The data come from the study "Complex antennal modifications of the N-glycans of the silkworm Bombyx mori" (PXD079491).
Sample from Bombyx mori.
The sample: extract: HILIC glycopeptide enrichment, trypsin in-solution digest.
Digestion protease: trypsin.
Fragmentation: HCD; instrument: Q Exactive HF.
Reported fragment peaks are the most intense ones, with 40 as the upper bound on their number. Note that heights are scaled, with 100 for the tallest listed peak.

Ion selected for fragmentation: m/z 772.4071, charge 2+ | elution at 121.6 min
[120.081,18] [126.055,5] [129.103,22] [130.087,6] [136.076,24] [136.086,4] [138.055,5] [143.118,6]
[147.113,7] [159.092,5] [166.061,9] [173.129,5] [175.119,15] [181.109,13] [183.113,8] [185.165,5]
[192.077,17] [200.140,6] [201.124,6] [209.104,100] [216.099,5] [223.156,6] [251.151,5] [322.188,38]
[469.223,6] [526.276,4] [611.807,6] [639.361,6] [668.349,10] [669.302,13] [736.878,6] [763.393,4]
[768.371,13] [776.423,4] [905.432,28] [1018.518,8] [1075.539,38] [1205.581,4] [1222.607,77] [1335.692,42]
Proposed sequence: AHIFGLHVAEYMR, almost certain
Precursor mass error: +14.9 ppm
Bond coverage: 10 of 12
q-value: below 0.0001
Protein match: Large ribosomal subunit protein uL18 (RpL5, O76190)
Order taken from the database: A9-E10, Y11-M12
Peak identities: [(120.081, "F immonium"), (136.076, "Y immonium"), (175.119, "y1"), (181.109, "a2"), (209.104, "b2"), (223.156, "internal HI-28"), (251.151, "internal HI"), (322.188, "b3"), (469.223, "y3"), (526.276, "b5"), (611.807, "y10^2+"), (639.361, "b6"), (668.349, "y11^2+"), (669.302, "y5"), (736.878, "y12^2+"), (763.393, "prec-18^2+"), (768.371, "y6"), (776.423, "b7"), (905.432, "y7"), (1018.518, "y8"), (1075.539, "y9"), (1205.581, "y10-17"), (1222.607, "y10"), (1335.692, "y11")]